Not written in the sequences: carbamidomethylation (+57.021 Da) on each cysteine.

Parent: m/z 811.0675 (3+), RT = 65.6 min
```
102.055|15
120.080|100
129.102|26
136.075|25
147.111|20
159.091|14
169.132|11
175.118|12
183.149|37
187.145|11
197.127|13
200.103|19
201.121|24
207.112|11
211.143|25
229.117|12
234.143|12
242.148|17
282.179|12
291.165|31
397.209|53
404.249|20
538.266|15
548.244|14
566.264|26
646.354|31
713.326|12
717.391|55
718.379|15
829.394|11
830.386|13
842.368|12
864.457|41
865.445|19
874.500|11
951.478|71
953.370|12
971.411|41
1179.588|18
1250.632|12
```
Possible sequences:
  FTM(+15.99)GLFEEPLADLSFANQLGSK (0.99)
Modifications: oxidation on M3
Chemical formula: C110H167N25O35S
Calculated mass: 2430.1777 Da
Share of listed intensity explained: 79%
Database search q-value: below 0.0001
Order not shown by the fragments: F1-L5, P9-L10, D12-L13, N17-Q18
Ions assigned: Imm-F at 120.080, y9 at 951.478, y7 at 717.391, int(PLAD) at 397.209, b8 at 971.411, y8 at 864.457, int(PL-CO) at 183.149, y3 at 291.165, y6 at 646.354, y1-H2O at 129.102, b5 at 566.264, int(PL) at 211.143, int(LS) at 201.121, y4 at 404.249, y1 at 147.111, y11 at 1179.588, int(QL) at 242.148, Imm-E at 102.055, a5 at 538.266, b5-H2O at 548.244, y2 at 234.143, b7 at 842.368, int(DL) at 229.117, b6 at 713.326, y12 at 1250.632, int(PLA) at 282.179

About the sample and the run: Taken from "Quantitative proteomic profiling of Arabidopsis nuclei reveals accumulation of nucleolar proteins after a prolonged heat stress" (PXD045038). The sample under study is from Arabidopsis thaliana. Recorded for this sample: strain: Col-0; material: seedling nuclei; time: 15-day-old seedlings; medium: MS medium with 1% sucrose; extract: nuclear protein extract. Protein digestion was performed with trypsin. These spectra were measured on Q Exactive Plus.